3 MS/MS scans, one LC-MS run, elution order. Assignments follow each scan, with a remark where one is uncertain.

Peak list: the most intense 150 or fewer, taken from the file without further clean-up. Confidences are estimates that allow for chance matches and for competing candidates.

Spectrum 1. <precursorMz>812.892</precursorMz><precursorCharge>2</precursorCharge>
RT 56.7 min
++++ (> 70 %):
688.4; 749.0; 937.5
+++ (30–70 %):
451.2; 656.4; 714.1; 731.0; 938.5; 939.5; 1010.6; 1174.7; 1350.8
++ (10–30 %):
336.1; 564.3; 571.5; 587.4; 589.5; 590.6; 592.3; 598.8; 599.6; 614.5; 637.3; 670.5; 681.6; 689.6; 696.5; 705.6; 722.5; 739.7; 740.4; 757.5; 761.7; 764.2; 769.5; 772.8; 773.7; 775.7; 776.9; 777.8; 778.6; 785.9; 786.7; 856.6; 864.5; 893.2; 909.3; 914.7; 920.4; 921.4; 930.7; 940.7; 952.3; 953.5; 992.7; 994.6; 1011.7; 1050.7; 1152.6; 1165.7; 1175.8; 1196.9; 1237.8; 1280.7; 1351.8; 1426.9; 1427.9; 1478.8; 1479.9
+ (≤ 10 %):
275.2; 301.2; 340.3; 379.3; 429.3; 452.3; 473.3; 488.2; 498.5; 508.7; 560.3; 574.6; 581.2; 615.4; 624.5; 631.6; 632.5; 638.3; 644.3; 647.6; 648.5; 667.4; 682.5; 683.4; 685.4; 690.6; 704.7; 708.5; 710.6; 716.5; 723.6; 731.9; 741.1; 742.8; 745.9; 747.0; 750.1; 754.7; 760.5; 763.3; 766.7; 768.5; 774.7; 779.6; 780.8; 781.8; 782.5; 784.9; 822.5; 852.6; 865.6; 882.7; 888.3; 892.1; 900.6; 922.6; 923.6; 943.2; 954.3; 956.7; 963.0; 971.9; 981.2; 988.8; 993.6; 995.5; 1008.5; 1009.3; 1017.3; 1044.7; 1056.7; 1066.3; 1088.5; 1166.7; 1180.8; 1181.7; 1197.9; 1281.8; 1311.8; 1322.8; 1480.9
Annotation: no ion series assigned
Match: unidentified

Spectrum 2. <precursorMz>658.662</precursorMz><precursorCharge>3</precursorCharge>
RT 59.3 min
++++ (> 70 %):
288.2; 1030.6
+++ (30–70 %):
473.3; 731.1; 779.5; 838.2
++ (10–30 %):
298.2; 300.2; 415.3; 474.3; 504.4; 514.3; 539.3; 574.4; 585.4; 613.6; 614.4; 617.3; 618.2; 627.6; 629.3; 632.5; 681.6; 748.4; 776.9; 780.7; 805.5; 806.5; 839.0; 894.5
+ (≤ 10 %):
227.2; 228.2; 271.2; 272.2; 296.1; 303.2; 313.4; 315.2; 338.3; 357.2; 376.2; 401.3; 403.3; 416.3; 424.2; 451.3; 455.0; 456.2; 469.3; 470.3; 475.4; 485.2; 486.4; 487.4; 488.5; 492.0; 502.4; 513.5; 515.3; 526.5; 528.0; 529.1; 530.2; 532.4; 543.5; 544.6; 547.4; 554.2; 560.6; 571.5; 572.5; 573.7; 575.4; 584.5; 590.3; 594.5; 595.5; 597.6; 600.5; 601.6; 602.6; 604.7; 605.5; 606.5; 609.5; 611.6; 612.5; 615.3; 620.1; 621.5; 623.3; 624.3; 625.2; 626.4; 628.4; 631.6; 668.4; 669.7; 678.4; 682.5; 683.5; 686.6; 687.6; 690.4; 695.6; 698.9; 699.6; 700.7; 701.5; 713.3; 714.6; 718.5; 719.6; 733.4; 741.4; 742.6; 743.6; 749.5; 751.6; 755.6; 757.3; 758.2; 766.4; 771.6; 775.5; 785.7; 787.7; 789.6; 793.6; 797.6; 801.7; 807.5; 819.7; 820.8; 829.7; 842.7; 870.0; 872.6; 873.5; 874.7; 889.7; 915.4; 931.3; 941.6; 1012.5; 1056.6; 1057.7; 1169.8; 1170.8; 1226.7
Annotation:
y16^2: 838.2
y5: 473.3
y14^2: 731.1
y6: 574.4
y8: 805.5
y5 iso1: 474.3
b3: 415.3
b2: 300.2
y7: 748.4
y8 iso1: 806.5
y13^2: 681.6
b4: 514.3
b10^2 or a5: 585.4
y17^2: 931.3
a2: 272.2
b10: 1169.8
b9: 1056.6
y6 iso1: 575.4
b8: 941.6
b10 iso1: 1170.8
y4: 376.2
b4 iso1: 515.3
y7 iso1: 749.5
b3 iso1: 416.3
b11: 1226.7
Match: IWDVVEKADIGC(+71.04)TPGSGR
Probability correct: 0.90
Explained intensity: 28%

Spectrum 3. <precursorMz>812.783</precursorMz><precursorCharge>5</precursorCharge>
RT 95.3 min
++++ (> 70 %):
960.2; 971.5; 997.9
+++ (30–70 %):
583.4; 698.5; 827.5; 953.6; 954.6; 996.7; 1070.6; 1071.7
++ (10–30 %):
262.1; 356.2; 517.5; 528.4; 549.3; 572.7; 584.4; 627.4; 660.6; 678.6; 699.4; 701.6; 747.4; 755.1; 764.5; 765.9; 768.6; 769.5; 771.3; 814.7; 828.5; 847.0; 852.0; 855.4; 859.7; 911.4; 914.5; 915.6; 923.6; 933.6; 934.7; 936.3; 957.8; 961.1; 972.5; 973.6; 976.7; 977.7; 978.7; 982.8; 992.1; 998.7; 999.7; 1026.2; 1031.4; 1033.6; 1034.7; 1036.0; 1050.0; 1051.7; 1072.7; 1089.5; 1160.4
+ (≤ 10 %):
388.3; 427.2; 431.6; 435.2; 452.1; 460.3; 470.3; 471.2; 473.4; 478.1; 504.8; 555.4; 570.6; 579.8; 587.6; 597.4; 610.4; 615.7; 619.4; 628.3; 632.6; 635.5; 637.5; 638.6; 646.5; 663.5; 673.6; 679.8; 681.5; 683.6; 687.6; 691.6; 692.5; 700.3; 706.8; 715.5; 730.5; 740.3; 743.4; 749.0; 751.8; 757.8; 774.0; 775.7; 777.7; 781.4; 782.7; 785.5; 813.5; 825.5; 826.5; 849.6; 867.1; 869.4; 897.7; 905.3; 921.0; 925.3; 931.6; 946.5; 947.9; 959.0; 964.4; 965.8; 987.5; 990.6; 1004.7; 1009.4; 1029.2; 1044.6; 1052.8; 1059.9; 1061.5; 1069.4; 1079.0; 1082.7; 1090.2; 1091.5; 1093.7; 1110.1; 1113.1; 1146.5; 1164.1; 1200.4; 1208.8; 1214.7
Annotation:
y26^3: 997.9
y25^3: 960.2
b9: 971.5
b10: 1070.6
b10 iso1: 1071.7
b6: 698.5
b9-18: 953.6
b7: 827.5
b5: 583.4
y17^2: 996.7
b9 iso1: 972.5
y6: 678.6
y9: 1033.6
b5 iso1: 584.4
b3: 356.2
b7 iso1: 828.5
b6 iso1: 699.4
b8: 914.5
b4: 470.3
a5: 555.4
y6 iso1: 679.8
Match: AHFNLDESGVLSLDRVESVFETLVEDSPEEESTLTK, carrying a calcium ion in place of two protons (+37.947 Da) at an undetermined site
Probability correct: 0.40
Also possible: something else 0.60

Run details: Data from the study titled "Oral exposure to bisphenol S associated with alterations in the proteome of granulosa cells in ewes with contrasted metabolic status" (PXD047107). Sample origin: Ovis aries. The study examines how chronic oral bisphenol S exposure (0 or 50 µg/kg/day) affects the granulosa cell proteome of ewes on restricted or well-fed diets, in a 2x2 design with 4 pooled biological replicates per group. Digested with trypsin. Data were collected on LTQ Orbitrap Velos. Fragment tolerance: 0.5 m/z.